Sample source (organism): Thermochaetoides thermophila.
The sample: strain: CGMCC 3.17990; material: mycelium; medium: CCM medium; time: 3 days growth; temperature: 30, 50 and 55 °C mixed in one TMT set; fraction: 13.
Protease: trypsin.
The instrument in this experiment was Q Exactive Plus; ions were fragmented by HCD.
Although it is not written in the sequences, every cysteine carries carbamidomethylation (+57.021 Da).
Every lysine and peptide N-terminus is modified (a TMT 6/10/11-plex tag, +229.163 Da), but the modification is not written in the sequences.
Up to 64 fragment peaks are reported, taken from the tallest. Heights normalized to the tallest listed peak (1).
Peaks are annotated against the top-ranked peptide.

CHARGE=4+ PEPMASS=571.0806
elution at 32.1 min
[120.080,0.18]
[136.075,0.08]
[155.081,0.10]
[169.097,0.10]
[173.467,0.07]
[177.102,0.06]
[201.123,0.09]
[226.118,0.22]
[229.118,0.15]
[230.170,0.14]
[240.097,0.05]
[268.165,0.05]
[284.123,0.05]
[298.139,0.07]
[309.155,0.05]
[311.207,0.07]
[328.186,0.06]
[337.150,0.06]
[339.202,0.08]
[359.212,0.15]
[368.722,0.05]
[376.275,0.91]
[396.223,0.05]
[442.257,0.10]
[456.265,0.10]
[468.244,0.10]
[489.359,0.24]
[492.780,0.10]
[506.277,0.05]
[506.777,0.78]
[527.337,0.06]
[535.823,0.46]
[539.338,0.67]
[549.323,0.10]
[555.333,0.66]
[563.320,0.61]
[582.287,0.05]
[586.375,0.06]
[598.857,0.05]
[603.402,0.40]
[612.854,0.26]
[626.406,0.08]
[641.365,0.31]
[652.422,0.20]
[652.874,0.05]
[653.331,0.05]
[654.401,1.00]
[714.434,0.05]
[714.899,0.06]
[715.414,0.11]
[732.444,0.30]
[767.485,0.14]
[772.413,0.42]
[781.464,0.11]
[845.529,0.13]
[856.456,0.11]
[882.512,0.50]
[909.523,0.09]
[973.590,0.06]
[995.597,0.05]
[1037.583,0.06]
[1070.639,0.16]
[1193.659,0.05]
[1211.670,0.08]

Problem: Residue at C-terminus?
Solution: Lysine, written K.

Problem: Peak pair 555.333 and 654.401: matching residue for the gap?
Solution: The gap amounts to 99.068; the matching residue is valine (V) at residue mass 99.068.

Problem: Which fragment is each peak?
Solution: 654.401 [b4+], 376.275 [y1+], 555.333 [b3+], 882.512 [b6+], 535.823 [y8++], 603.402 [y3+], 732.444 [y4+], 489.359 [y2+], 226.118 [internal PGA], 1070.639 [y8+], 229.118 [internal ID], 359.212 [b1+], 767.485 [b5+], 230.170 [intact tag], 845.529 [y5+], 715.414 [y4-NH3+], 155.081 [internal PG], 456.265 [b2+], 468.244 [internal PGALE], 201.123 [internal LS], 626.406 [a4+], 1211.670 [b9+], 339.202 [internal PGAL], 527.337 [a3+], 973.590 [y7+], 586.375 [y3-NH3+], 328.186 [internal VID], 582.287 [internal PGALEN], 284.123 [internal EPG], 995.597 [b7+], 714.434 [y4-H2O+], 1193.659 [b9-H2O+]

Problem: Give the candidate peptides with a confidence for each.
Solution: EPVVIDLSEPGALENLK
Posterior probability: 99%

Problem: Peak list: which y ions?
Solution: y1, y2, y3, y4, y5, y7 and y8.

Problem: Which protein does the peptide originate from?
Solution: Rho GDP-dissociation inhibitor-like protein (CTHT_0036910, G0S7N0, Chaetomium thermophilum), residues 100 to 116.

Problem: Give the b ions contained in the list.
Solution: b1, b2, b3, b4, b5, b6, b7 and b9.

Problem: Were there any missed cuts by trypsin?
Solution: No site was missed.